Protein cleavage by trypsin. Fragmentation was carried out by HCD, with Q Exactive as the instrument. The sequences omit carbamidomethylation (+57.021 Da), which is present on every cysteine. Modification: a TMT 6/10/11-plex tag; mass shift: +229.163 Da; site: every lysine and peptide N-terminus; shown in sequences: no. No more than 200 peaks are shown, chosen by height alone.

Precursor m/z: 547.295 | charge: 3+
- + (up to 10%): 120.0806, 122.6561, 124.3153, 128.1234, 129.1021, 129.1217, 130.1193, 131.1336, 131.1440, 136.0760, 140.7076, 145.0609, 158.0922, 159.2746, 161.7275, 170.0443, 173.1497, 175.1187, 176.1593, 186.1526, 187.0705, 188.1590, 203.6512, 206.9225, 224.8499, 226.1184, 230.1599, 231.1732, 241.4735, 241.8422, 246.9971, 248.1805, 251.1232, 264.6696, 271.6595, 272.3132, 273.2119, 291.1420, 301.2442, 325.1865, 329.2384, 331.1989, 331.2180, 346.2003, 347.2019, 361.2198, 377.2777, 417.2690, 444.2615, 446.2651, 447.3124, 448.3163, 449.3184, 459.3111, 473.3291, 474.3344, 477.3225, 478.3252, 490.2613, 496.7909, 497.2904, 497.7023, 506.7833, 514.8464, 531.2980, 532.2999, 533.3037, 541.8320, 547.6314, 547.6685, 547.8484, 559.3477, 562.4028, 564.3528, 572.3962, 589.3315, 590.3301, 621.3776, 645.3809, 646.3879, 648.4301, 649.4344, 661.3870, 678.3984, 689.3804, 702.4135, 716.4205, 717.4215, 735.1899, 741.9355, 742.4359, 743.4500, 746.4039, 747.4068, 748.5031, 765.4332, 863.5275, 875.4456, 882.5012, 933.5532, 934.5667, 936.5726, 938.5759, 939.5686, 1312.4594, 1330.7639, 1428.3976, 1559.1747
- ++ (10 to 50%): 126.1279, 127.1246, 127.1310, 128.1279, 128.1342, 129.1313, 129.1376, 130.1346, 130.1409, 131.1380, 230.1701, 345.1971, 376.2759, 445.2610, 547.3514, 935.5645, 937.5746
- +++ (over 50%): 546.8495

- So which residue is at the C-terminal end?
  Lysine (K).

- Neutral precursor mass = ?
  1638.863 Da, from (m/z − 1.00728) × 3.

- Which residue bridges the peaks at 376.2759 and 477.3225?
  Gap 101.0466: threonine (T), residue mass 101.0477.

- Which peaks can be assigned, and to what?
  376.2759 (y1); 477.3225 (y2); 564.3528 (y3); 621.3776 (y4); 678.3984 (y5); 765.4332 (y6); 331.2180 (b1); 445.2610 (b2); 689.3804 (b4); 746.4039 (b5); 875.4456 (b6); 459.3111 (y2-H2O); 230.1599 (y2-H2O++); 417.2690 (a2); 661.3870 (a4); 120.0806 (Imm-F); 230.1701 (whole tag); 126.1279 (reporter); 127.1246 (reporter); 127.1310 (reporter); 128.1234 (reporter); 128.1279 (reporter); 128.1342 (reporter); 129.1313 (reporter); 129.1376 (reporter); 130.1346 (reporter); 130.1409 (reporter); 131.1336 (reporter); 131.1380 (reporter); 131.1440 (reporter); 231.1732 (whole tag 13C); 377.2777 (y1 13C); 446.2651 (b2 13C); 478.3252 (y2 13C); 747.4068 (b5 13C)

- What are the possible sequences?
    TNPFGESGGSTK (prob. 0.99)

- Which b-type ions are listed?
  b1, b2, b4, b5 and b6.

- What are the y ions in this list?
  y1, y2, y3, y4, y5 and y6.